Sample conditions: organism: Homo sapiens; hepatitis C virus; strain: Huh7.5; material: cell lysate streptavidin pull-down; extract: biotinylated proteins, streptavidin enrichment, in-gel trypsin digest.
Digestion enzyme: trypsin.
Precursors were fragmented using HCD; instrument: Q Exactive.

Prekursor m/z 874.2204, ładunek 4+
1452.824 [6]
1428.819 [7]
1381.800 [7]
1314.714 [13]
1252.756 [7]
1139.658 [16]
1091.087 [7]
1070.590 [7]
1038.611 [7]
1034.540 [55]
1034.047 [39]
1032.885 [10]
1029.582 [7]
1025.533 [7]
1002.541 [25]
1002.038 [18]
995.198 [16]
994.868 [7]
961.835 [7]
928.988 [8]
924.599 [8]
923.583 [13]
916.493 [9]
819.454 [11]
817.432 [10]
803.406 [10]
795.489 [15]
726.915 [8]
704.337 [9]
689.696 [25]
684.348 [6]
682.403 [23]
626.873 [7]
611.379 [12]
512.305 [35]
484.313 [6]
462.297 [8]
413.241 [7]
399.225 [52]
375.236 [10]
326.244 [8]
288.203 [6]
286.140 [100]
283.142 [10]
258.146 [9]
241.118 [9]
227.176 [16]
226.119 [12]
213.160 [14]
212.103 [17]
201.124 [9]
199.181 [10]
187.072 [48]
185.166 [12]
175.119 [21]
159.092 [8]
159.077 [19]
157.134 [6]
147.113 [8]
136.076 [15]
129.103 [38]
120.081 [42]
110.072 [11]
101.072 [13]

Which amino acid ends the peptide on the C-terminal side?
Arginine, symbol R.

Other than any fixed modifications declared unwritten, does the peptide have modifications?
Yes, it carries oxidation on M17.

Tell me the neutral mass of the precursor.
The neutral mass is 3492.852 Da, from (m/z − 1.00728) × 4.

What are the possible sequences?
DAVLLVFANKQDLPNAM[Oxidation]NAAEITDKLGLHSLR - 0.99

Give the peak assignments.
Imm-Q (101.072), Imm-H (110.072), Imm-F (120.081), a2 (159.077), y1 (175.119), internal VL-CO (185.166), b2 (187.072), internal LL-CO (199.181), internal SL (201.124), internal PN (212.103), internal VL (213.160), internal LL (227.176), a3 (258.146), internal PNA (283.142), b3 (286.140), y2 (288.203), internal VLL (326.244), y3 (375.236), b4 (399.225), y8 2+ (462.297), a5 (484.313), b5 (512.305), b6 (611.379), y11 2+ (626.873), y6 (682.403), y19 3+ (689.696), y13 2+ (726.915), y7 (795.489), y15 2+ (819.454), y8 (923.583), b17 2+ (928.988), y26 3+ (961.835), b28 3+ (994.868), b28 3+ M+1 (995.198), y19-CH4SO 2+ (1002.038), y19-CH4SO 2+ M+1 (1002.541), y19-NH3 2+ (1025.533), y19 2+ (1034.047), y19 2+ M+1 (1034.540), y9 (1038.611), y10 (1139.658), y11 (1252.756), b12 (1314.714), y12 (1381.800), y13 (1452.824)